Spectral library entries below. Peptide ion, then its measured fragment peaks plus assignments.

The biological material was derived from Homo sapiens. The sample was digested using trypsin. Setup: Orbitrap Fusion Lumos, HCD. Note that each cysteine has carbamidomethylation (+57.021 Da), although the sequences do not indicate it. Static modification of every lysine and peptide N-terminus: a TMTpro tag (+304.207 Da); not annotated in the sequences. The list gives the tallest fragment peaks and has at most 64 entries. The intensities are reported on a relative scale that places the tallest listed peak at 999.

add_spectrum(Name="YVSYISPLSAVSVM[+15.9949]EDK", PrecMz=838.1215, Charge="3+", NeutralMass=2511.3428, ms2=[(136.076, 103, "imm. Y"), (166.086, 33), (178.400, 34), (178.404, 252), (178.410, 839), (178.416, 36), (183.149, 117, "PL-CO internal"), (185.092, 31, "SP internal"), (211.144, 85, "PL internal"), (230.170, 32), (280.165, 319, "ISP-H2O internal"), (298.176, 169, "ISP internal"), (305.215, 47, "intact tag"), (334.143, 37, "SVM[+15.9949] internal"), (346.176, 33), (351.203, 107), (367.198, 88), (369.213, 63, "PLSA internal"), (388.288, 38), (389.718, 30, "y(4)-CH4SO++"), (400.219, 74), (421.717, 82, "y(4)++"), (438.234, 63), (451.320, 300, "y(1)"), (465.767, 89), (468.279, 107, "b(1)"), (500.277, 190), (509.283, 145), (522.358, 32), (537.303, 46), (548.804, 89), (566.347, 268, "y(2)"), (614.350, 35), (636.368, 81, "b(3)-H2O"), (654.379, 177, "b(3)"), (677.379, 39, "y(3)-H2O"), (684.380, 40), (695.390, 311, "y(3)"), (751.402, 33), (778.427, 241, "y(4)-CH4SO"), (789.447, 59, "a(4)"), (799.430, 74, "b(4)-H2O"), (817.442, 422, "b(4)"), (842.425, 284, "y(4)"), (877.495, 112, "y(5)-CH4SO"), (902.530, 41, "a(5)"), (929.524, 37), (930.525, 585, "b(5)"), (941.493, 90, "y(5)"), (964.527, 296, "y(6)-CH4SO"), (999.547, 282, "b(6)-H2O"), (1010.513, 30, "y(6)-H2O"), (1016.555, 44), (1017.557, 999, "b(6)"), (1028.525, 298, "y(6)"), (1063.595, 83, "y(7)-CH4SO"), (1127.593, 72, "y(7)"), (1198.630, 32, "y(8)"), (1227.695, 73, "b(8)"), (1285.663, 34, "y(9)"), (1314.729, 39, "b(9)"), (1367.751, 32, "b(10)-H2O"), (1385.763, 47, "b(10)"), (1484.832, 30, "b(11)")])
Estimated confidence: 0.99

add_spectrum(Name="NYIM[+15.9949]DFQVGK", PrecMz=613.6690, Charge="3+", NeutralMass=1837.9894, ms2=[(120.081, 396, "imm. F"), (136.076, 68, "imm. Y"), (149.512, 39), (149.515, 47), (149.521, 34), (149.524, 83), (149.528, 101), (149.531, 56), (149.534, 53), (149.537, 181), (149.540, 288), (149.544, 313), (149.548, 228), (149.551, 101), (149.557, 93), (149.560, 99), (149.563, 55), (149.569, 46), (149.573, 47), (178.402, 48), (178.409, 488), (183.113, 43), (198.076, 37), (199.071, 52), (217.064, 45), (230.170, 62), (235.107, 170, "DF-CO internal"), (263.070, 277, "M[+15.9949]D internal"), (263.103, 47, "DF internal"), (276.134, 65, "FQ internal"), (305.214, 70, "intact tag"), (348.206, 110), (359.233, 59), (376.153, 59, "IM[+15.9949]D internal"), (410.138, 56, "M[+15.9949]DF internal"), (419.257, 189, "b(1)"), (421.724, 125), (447.238, 93), (451.320, 188, "y(1)"), (479.238, 53), (506.774, 40), (507.339, 44), (508.342, 999, "y(2)"), (554.326, 88, "a(2)"), (581.318, 37), (582.321, 720, "b(2)"), (593.395, 48), (607.410, 495, "y(3)"), (631.340, 41), (636.336, 49), (637.338, 54), (667.410, 89, "a(3)"), (695.405, 665, "b(3)"), (718.442, 128, "y(4)-NH3"), (735.468, 135, "y(4)"), (736.408, 36), (778.376, 48), (778.443, 52, "b(4)-CH4SO"), (842.440, 164, "b(4)"), (893.468, 180, "b(5)-CH4SO"), (957.466, 494, "b(5)"), (981.496, 37), (1040.537, 38, "b(6)-CH4SO"), (1104.534, 95, "b(6)")])
Estimated confidence: 0.99

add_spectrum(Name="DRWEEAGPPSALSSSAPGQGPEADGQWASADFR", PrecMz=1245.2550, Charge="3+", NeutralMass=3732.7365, ms2=[(175.119, 27, "y(1)"), (178.400, 23), (178.407, 999), (178.413, 111), (283.140, 45, "PGQ internal"), (322.187, 256, "y(2)"), (340.162, 22, "PGQG internal"), (420.242, 42, "b(1)"), (437.214, 28, "y(3)"), (451.319, 23), (595.282, 59, "y(5)"), (623.313, 53, "b(8)++"), (666.320, 62, "y(6)"), (715.355, 66, "b(10)++"), (736.876, 39), (741.870, 29, "b(11)-H2O++"), (750.874, 123, "b(11)++"), (752.319, 31), (793.416, 22), (807.416, 79, "b(12)++"), (819.996, 46), (820.496, 73), (841.924, 22, "b(13)-H2O++"), (850.930, 45, "b(13)++"), (851.432, 60, "b(13)++ iso1"), (852.398, 39, "y(7)"), (876.435, 26), (885.444, 34, "b(14)-H2O++"), (894.447, 32, "b(14)++"), (894.898, 82, "y(17)++"), (895.401, 127, "y(17)++ iso1"), (919.950, 32), (923.961, 35), (928.959, 91, "b(15)-H2O++"), (937.964, 39, "b(15)++"), (938.465, 102), (959.485, 29), (964.478, 77, "b(16)-H2O++"), (973.480, 64, "b(16)++"), (973.983, 87, "b(16)++ iso1"), (1020.506, 44, "b(5)"), (1037.478, 191, "y(9)"), (1059.536, 21), (1091.543, 33, "b(6)"), (1143.056, 21, "b(20)++"), (1148.563, 48, "b(7)"), (1152.505, 56, "y(10)"), (1223.543, 74, "y(11)"), (1224.183, 27), (1239.587, 25, "prec-NH3+++"), (1349.638, 29), (1449.635, 73, "y(13)"), (1467.613, 36), (1500.736, 29, "b(11)"), (1506.657, 112, "y(14)"), (1639.981, 43), (1692.739, 24), (1771.770, 22, "y(17)-NH3"), (1788.795, 138, "y(17)"), (1790.325, 31), (1821.588, 47), (1886.510, 41), (1917.952, 45, "a(16)"), (1945.958, 52, "b(16)")])
Estimated confidence: 0.99